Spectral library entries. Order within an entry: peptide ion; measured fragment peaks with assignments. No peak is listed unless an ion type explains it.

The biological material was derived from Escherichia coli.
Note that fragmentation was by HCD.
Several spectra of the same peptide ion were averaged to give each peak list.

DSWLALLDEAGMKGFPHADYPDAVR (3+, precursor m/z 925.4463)
1140.551 | 1000 (y10)
371.138 | 821 (b3-H2O)
720.373 | 749 (y6)
389.148 | 735 (b3)
1137.073 | 727 (y21++)
1045.002 | 698 (y19++)
1101.548 | 669 (y20++)
988.459 | 603 (y18++)
573.269 | 528 (b5)
1344.643 | 451 (y12)
345.228 | 391 (y3)
502.232 | 377 (b4)
866.425 | 351 (b16++)
906.436 | 333 (y8)
930.945 | 312 (y17++)
1193.609 | 306 (y22++)
557.310 | 252 (y5)
830.906 | 231 (y15++)
835.402 | 220 (y7)
686.354 | 194 (b6)
736.872 | 178 (y13++)
Reliability: 99%

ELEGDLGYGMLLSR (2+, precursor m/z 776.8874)
215.139 | 1000 (a2)
896.465 | 732 (y8)
676.381 | 407 (y6)
1009.549 | 345 (y9)
175.119 | 338 (y1)
284.087 | 312 (internal EGD-H2O)
225.123 | 298 (b2-H2O)
243.134 | 265 (b2)
1181.597 | 260 (y11)
302.098 | 247 (internal EGD)
839.444 | 234 (y7)
262.151 | 221 (y2)
136.076 | 190 (immonium Y)
1310.639 | 150 (y12)
278.113 | 139 (internal GYG)
375.235 | 132 (y3)
187.071 | 131 (internal EG)
488.319 | 128 (y4)
354.166 | 115 (b3-H2O)
245.125 | 107 (y2-NH3)
526.213 | 99 (b5-H2O)
302.152 | 97 (internal GML)
201.123 | 91 (internal LS)
158.092 | 87 (y1-NH3)
1124.574 | 84 (y10)
169.061 | 82 (internal EG-H2O)
619.360 | 62 (y5)
358.209 | 60 (y3-NH3)
Reliability: 99%

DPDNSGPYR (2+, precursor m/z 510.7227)
185.092 | 1000 (a2)
492.258 | 768 (y4)
175.119 | 704 (y1)
579.289 | 692 (y5)
693.333 | 667 (y6)
808.360 | 656 (y7)
213.087 | 636 (b2)
435.237 | 395 (y3)
136.076 | 328 (immonium Y)
328.114 | 281 (b3)
791.336 | 261 (y7-NH3)
453.209 | 245 (y8++)
676.308 | 196 (y6-NH3)
444.699 | 186 (y8-NH3++)
310.104 | 167 (b3-H2O)
195.077 | 132 (b2-H2O)
418.209 | 124 (y3-NH3)
158.093 | 123 (y1-NH3)
155.082 | 110 (internal GP)
475.229 | 106 (y4-NH3)
327.132 | 101 (internal PDN)
338.184 | 94 (y2)
127.087 | 86 (internal GP-CO)
Reliability: 99%

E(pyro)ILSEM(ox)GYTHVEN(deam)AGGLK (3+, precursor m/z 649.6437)
197.128 | 1000 (a2)
445.276 | 856 (y5)
147.113 | 823 (y1)
689.344 | 751 (y7)
136.076 | 709 (immonium Y)
788.418 | 656 (y8)
925.472 | 648 (y9)
1026.520 | 606 (y10)
217.082 | 579 (internal SE)
560.304 | 518 (y6)
201.123 | 414 (internal LS)
225.123 | 399 (b2)
183.113 | 379 (internal LS-H2O)
173.128 | 376 (internal LS-CO)
199.072 | 368 (internal SE-H2O)
312.155 | 352 (internal LSE-H2O)
189.087 | 330 (internal SE-CO)
338.207 | 296 (b3)
374.239 | 283 (y4)
1246.606 | 258 (y12)
260.196 | 241 (y2)
330.166 | 228 (internal LSE)
407.229 | 164 (b4-H2O)
239.113 | 163 (internal TH)
317.218 | 154 (y3)
425.238 | 116 (b4)
536.274 | 77 (b5-H2O)
671.339 | 75 (y7-H2O)
Reliability: 99%